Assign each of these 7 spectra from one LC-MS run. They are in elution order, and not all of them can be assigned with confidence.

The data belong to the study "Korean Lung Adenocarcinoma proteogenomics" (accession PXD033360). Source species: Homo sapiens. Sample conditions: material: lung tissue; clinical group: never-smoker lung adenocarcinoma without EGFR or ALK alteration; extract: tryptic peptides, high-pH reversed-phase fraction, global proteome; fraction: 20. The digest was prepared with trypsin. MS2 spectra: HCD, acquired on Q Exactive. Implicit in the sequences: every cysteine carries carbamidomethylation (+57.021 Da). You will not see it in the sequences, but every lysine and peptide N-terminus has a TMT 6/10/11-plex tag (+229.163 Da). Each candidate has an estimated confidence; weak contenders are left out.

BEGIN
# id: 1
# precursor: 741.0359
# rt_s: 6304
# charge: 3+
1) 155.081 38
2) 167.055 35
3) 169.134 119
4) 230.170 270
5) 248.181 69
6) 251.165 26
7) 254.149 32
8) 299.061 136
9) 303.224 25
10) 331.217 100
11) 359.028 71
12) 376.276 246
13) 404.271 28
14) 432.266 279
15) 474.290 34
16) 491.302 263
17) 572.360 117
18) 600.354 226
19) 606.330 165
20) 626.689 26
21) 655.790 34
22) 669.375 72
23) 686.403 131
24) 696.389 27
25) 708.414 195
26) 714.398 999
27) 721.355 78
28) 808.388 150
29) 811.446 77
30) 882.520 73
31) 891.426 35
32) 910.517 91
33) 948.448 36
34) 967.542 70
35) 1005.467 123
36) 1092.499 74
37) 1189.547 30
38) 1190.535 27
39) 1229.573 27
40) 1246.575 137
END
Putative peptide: TTPANPVGPSGGM(ox)SDDDK picked at isotope +1
Confidence: likely
Also possible: TTPANPVGP(ox)SGGMSDDDK picked at isotope +1 (unlikely)
Protein match: Conserved oligomeric Golgi complex subunit 2 (COG2, Q14746) | Species: Homo sapiens | Precursor neutral mass: 2220.086 Da (M+1 peak)
Peak annotations under the best match: 714.398 [b5], 432.266 [b2], 230.170 [cleaved tag], 491.302 [y2], 376.276 [y1], 600.354 [b4], 606.330 [y3], 808.388 [y5], 1246.575 [y11-CH4SO], 686.403 [a5], 1005.467 [y8-CH4SO], 572.360 [a4], 331.217 [b1], 910.517 [b7], 721.355 [y4], 811.446 [b6], 1092.499 [y9-CH4SO], 882.520 [a7], 967.542 [b8], 155.081 [int GP], 948.448 [y7-CH4SO], 891.426 [y6-CH4SO], 655.790 [y11++], 254.149 [int PVG], 1189.547 [y10-CH4SO], 404.271 [a2], 696.389 [b5-H2O], 303.224 [a1]

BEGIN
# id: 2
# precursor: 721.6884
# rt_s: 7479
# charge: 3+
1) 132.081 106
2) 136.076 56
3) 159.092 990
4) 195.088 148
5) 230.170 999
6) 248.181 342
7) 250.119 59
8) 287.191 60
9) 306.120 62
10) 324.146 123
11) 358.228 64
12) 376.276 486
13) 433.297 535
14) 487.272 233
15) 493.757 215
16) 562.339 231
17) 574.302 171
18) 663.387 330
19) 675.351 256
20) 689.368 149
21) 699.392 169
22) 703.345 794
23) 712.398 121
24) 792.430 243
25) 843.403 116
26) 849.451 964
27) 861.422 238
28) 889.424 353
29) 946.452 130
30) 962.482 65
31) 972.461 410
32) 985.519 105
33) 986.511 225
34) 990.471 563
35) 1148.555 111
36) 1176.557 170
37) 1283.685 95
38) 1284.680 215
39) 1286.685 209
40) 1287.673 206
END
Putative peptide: GAESEWTWHGETEGK picked at isotope +1
Confidence: confident
Also possible: nothing close
Formula: C90[13C]8H142N22[15N]2O31 | Calculated mass: 2161.0482 Da | Protein match: Apolipoprotein B receptor (APOBR, Q0VD83) | Species: Homo sapiens | Precursor neutral mass: 2162.043 Da (M+1 peak)
Peak annotations: 230.170 [cleaved tag], 159.092 [W immonium], 849.451 [y6], 703.345 [b5], 990.471 [b7], 433.297 [y2], 376.276 [y1], 972.461 [b7-H2O], 889.424 [b6], 663.387 [y4], 675.351 [a5], 792.430 [y5], 487.272 [b3], 562.339 [y3], 986.511 [y7], 493.757 [y7++], 574.302 [b4], 1176.557 [b8], 195.088 [int HG], 324.146 [int WH], 1148.555 [a8], 962.482 [a7], 358.228 [b2], 287.191 [b1]

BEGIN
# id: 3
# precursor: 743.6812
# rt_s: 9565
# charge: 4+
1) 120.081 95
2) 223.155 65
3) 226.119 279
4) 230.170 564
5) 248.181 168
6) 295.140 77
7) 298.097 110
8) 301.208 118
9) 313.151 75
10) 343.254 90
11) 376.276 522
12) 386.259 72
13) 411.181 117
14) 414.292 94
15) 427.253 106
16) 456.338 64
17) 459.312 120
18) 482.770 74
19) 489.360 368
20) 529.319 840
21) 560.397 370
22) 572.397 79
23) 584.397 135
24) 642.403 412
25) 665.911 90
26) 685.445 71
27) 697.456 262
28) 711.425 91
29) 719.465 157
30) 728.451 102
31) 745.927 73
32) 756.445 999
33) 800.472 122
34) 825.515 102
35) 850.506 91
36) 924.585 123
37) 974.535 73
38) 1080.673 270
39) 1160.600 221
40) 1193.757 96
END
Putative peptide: ALDINPQSSVLLCHIGVVQHALK picked at isotope +1
Confidence: confident
Also possible: nothing close
Formula: C127[13C]8H226N34[15N]2O36S | Calculated mass: 2969.6890 Da | Protein match: Cell division cycle protein 27 homolog (CDC27, P30260) | Species: Homo sapiens | Precursor neutral mass: 2970.696 Da (M+1 peak)
Peak annotations: 756.445 [b5], 529.319 [b3], 230.170 [cleaved tag], 376.276 [y1], 642.403 [b4], 560.397 [y3], 489.360 [y2], 226.119 [int PQ], 1080.673 [y8], 697.456 [y4], 924.585 [y6], 301.208 [b1], 411.181 [int LCH], 298.097 [int CH], 825.515 [y5], 728.451 [a5], 1193.757 [y9], 414.292 [b2], 665.911 [y10++], 295.140 [int PQS-H2O], 313.151 [int PQS], 745.927 [y11++], 974.535 [b16++]

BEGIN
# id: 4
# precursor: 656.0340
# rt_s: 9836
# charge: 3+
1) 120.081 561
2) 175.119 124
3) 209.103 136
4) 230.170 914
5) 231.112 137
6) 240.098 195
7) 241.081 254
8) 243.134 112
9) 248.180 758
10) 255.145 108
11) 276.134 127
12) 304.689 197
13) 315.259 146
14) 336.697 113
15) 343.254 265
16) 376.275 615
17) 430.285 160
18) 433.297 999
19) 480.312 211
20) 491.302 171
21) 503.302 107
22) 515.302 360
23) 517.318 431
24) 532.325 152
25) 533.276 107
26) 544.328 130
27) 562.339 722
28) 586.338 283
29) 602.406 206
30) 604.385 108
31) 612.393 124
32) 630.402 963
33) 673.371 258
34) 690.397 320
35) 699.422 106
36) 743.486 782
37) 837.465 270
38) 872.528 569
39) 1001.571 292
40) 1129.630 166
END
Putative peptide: ISSLLEEQFQQ(deam)GK
Confidence: confident
Also possible: nothing close
Formula: C82[13C]8H146N18[15N]2O28 | Calculated mass: 1965.0825 Da | Protein match: Small ribosomal subunit protein eS8 (RPS8, P62241) | Species: Homo sapiens | Precursor neutral mass: 1965.080 Da
Peak annotations: 433.297 [y2], 630.402 [b4], 230.170 [cleaved tag], 743.486 [b5], 562.339 [y3], 376.275 [y1], 872.528 [b6], 120.081 [F immonium], 517.318 [b3], 690.397 [y4], 1001.571 [b7], 837.465 [y5], 343.254 [b1], 673.371 [y4-NH3], 602.406 [a4], 1129.630 [b8], 430.285 [b2], 315.259 [a1], 544.328 [y3-H2O], 276.134 [int QF], 612.393 [b4-H2O], 243.134 [int LE]

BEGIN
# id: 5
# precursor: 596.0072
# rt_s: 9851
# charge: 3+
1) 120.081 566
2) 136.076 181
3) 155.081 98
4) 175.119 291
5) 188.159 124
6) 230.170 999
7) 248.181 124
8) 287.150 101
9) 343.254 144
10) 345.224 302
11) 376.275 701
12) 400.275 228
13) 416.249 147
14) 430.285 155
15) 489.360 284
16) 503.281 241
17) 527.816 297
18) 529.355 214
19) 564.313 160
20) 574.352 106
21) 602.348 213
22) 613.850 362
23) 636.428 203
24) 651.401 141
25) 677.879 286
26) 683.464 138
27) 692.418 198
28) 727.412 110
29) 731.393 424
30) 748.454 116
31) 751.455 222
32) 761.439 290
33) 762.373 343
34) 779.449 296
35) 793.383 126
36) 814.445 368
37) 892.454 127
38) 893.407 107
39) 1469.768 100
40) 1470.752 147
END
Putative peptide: WSVEFRDFLK picked at isotope +1
Confidence: confident
Also possible: nothing close
Formula: C80[13C]8H131N17[15N]2O20 | Calculated mass: 1784.0027 Da | Protein match: Serine/threonine-protein kinase 10 (STK10, O94804) | Species: Homo sapiens | Precursor neutral mass: 1785.000 Da (M+1 peak)
Peak annotations: 230.170 [cleaved tag], 376.275 [y1], 120.081 [F immonium], 731.393 [b4], 527.816 [y6++], 489.360 [y2], 503.281 [b2], 751.455 [y4], 602.348 [b3], 636.428 [y3], 416.249 [b1], 574.352 [a3]

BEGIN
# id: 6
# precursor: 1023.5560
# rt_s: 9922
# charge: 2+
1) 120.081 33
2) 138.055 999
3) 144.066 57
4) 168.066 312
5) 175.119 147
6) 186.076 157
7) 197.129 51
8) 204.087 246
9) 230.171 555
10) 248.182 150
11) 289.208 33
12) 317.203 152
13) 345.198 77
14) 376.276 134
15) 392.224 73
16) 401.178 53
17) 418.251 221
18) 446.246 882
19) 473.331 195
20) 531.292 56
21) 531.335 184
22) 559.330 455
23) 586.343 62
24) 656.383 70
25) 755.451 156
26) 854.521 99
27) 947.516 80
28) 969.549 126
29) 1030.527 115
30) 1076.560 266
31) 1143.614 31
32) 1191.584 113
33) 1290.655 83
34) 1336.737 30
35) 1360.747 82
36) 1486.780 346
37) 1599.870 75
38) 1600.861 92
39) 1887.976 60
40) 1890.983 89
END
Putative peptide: SELPVVDETTTLLNER picked at isotope +1
Confidence: confident
Also possible: nothing close
Formula: C85[13C]4H150N21[15N]O32 | Calculated mass: 2044.0891 Da | Protein match: Metal transporter CNNM4 (CNNM4, Q6P4Q7) | Species: Homo sapiens | Precursor neutral mass: 2045.097 Da (M+1 peak)
Peak annotations: 446.246 [b2], 230.171 [cleaved tag], 559.330 [b3], 1486.780 [y13], 1076.560 [y9], 418.251 [a2], 531.335 [a3], 755.451 [b5], 317.203 [b1], 175.119 [y1], 969.549 [b7], 1191.584 [y10], 854.521 [b6], 1600.861 [y14 13C], 1290.655 [y11], 947.516 [y8], 1599.870 [y14], 656.383 [b4], 531.292 [y4], 401.178 [y3-NH3], 197.129 [int PV], 289.208 [a1]

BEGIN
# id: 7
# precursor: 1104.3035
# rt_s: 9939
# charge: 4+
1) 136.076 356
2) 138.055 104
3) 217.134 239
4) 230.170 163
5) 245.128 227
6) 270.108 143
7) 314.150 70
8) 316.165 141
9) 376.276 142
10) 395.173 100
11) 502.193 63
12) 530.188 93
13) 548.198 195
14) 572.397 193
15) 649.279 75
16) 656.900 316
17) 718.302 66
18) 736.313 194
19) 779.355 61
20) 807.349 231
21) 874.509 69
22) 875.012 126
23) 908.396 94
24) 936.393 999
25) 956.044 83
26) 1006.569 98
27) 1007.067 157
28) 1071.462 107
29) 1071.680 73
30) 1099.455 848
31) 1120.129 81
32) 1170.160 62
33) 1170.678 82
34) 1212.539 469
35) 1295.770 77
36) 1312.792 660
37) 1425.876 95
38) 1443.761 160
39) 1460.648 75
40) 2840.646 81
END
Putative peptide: DGSCSAEYIPFAPGDYDVN(deam)ITYGGAHIPGSPFRVPVK picked at isotope +1
Confidence: likely
Also possible: DGSCSAEYIPFAPGDYDVNITYGGAHIPGSPFRVPVK picked at isotope +2 (unlikely)
Protein match: Filamin-B (FLNB, O75369) | Species: Homo sapiens | Precursor neutral mass: 4413.185 Da (M+1 peak)
Peak annotations under the best match: 936.393 [b7], 1099.455 [b8], 1312.792 [y10], 1212.539 [b9], 136.076 [Y immonium], 656.900 [y10++], 217.134 [int PF-CO], 807.349 [b6], 245.128 [int PF], 548.198 [int PGDYD], 736.313 [b5], 572.397 [y3], 230.170 [cleaved tag], 1443.761 [y25++], 1007.067 [y17++ 13C], 270.108 [int PGD], 376.276 [y1], 316.165 [int PFA], 875.012 [y15++ 13C], 1071.462 [a8], 1006.569 [y17++], 1425.876 [y11], 908.396 [a7], 956.044 [y16++], 1295.770 [y10-NH3], 649.279 [b4], 1071.680 [y7], 874.509 [y15++], 718.302 [b5-H2O], 1170.160 [y20++], 779.355 [a6]